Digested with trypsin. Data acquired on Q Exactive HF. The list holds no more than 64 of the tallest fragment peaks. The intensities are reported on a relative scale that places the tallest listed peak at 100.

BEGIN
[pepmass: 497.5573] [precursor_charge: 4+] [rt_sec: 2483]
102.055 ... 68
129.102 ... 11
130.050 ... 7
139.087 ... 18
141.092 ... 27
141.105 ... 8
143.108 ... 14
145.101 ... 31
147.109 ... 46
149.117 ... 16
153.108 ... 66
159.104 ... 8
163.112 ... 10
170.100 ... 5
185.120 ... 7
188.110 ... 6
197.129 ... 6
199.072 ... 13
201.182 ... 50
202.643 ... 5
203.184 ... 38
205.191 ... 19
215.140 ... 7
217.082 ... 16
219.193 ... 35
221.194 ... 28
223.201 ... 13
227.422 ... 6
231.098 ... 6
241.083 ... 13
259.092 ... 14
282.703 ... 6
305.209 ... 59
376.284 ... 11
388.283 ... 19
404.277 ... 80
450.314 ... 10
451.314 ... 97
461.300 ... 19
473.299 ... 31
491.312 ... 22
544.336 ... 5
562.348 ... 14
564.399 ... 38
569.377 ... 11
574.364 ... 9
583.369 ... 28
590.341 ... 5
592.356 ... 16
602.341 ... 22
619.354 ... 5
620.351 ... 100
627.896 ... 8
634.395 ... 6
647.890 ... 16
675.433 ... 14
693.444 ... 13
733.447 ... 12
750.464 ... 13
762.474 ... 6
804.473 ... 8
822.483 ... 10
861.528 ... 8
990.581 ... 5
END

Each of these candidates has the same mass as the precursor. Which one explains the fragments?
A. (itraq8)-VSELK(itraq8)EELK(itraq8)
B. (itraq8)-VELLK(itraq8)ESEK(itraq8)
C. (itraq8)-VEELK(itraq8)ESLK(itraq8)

The answer is A, (itraq8)-VSELK(itraq8)EELK(itraq8). Tally of matched b and y ions: 12 for A, 2 for B and 4 for C.

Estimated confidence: almost certain
Ions assigned: 451.314 y1; 564.399 y2; 282.703 y2 2+; 693.444 y3; 822.483 y4; 627.896 y5 2+; 404.277 b1; 491.312 b2; 620.351 b3; 733.447 b4; 583.369 b5 2+; 647.890 b6 2+; 675.433 y3-H2O; 804.473 y4-H2O; 473.299 b2-H2O; 602.341 b3-H2O; 574.364 b5-H2O 2+; 376.284 a1; 592.356 a3; 199.072 internal-SE-H2O; 217.082 internal-SE; 231.098 internal-EE-CO; 241.083 internal-EE-H2O; 259.092 internal-EE; 544.336 internal-K(itraq8)E-H2O; 562.348 internal-K(itraq8)E; 102.055 imm(E); 305.209 whole tag